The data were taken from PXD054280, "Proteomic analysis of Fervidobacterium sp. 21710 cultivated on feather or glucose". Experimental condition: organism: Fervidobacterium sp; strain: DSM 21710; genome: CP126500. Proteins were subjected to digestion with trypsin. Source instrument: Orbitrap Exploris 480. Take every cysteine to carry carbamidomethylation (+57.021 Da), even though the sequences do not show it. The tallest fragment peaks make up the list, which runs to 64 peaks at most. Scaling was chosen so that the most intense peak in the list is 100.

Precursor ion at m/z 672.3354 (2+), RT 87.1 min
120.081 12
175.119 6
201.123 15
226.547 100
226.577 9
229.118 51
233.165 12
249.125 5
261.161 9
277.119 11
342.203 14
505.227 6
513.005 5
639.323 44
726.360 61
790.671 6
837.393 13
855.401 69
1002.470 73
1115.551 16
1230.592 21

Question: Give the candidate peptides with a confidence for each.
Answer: IDIFESPFYGR
P(correct): 0.99

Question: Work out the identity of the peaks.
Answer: immonium F = 120.08; y1 = 175.12; a2 = 201.12; b2 = 229.12; IF-CO internal = 233.17; FE-CO internal = 249.13; IF internal = 261.16; FE internal = 277.12; b3 = 342.20; DIFE internal = 505.23; y5 = 639.32; y6 = 726.36; y7-H2O = 837.39; y7 = 855.40; y8 = 1002.47; y9 = 1115.55; y10 = 1230.59

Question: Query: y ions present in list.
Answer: y1, y5, y6, y7, y8, y9 and y10.

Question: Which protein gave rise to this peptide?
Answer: Polyamine aminopropyltransferase (speE, A0A172T3N7, Fervidobacterium pennivorans), residues 45 to 55.